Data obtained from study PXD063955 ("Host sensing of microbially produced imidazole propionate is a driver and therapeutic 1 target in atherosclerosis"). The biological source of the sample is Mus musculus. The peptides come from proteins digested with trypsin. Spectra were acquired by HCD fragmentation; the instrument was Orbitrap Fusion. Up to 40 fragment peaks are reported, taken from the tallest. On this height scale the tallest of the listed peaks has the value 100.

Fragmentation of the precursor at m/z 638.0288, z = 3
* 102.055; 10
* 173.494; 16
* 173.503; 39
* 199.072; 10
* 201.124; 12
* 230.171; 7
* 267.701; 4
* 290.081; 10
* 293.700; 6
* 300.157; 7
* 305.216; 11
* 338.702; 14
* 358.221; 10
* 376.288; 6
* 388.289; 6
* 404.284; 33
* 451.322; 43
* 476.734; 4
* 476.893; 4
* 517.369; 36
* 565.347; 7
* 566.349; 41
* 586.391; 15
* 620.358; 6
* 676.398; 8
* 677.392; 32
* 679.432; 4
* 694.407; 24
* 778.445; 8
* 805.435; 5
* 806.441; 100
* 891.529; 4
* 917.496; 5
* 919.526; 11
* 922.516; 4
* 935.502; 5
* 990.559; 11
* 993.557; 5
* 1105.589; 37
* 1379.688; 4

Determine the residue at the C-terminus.
K, lysine.

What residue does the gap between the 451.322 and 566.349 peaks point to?
The spacing comes out at 115.027. That corresponds to aspartate (D), residue mass 115.027.

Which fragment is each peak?
  102.055 immonium E
  290.081 int. C[+57.0215]E
  300.157 int. LAD
  305.216 intact tag
  338.702 y3-H2O^2
  376.288 a1
  404.284 b1
  451.322 y1
  517.369 b2
  566.349 y2
  676.398 y3-H2O
  677.392 b3
  694.407 y3
  778.445 a4
  806.441 b4
  891.529 a5
  919.526 b5
  922.516 y5
  990.559 b6
  993.557 y6
  1105.589 b7

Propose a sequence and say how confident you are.
[+304.2071]-VLC[+57.0215]ELADLQDK[+304.2071]
Confidence: near certain
Not ruled out: none in contention

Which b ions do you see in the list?
b1, b2, b3, b4, b5, b6 and b7.

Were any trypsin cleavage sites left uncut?
No.

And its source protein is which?
T-complex protein 1 subunit alpha (Tcp1, P11983), residues 74 to 84.

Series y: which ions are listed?
y1, y2, y3, y5 and y6.